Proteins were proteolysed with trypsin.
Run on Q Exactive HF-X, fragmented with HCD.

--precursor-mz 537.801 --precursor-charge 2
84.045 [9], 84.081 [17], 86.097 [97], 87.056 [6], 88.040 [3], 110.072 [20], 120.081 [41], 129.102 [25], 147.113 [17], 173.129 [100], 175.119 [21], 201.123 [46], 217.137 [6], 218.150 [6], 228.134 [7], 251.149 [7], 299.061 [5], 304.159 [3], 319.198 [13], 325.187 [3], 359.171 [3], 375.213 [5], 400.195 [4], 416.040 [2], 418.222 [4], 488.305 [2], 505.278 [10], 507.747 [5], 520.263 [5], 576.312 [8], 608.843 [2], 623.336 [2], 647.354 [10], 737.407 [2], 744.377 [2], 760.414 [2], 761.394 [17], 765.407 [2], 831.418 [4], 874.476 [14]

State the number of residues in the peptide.
10 amino acid residues.

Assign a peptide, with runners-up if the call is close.
SLLNAAWTAK
Match confidence: confident
Lower-ranked matches: n/a

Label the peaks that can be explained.
84.081 -> imm K-NH3 | 86.097 -> imm L/I | 87.056 -> imm N | 129.102 -> y1-H2O | 147.113 -> y1 | 173.129 -> a2 | 201.123 -> b2 | 218.150 -> y2 | 228.134 -> internal LN | 319.198 -> y3 | 359.171 -> internal AWT | 505.278 -> y4 | 576.312 -> y5 | 647.354 -> y6 | 761.394 -> y7 | 874.476 -> y8

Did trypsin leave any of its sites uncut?
None were missed.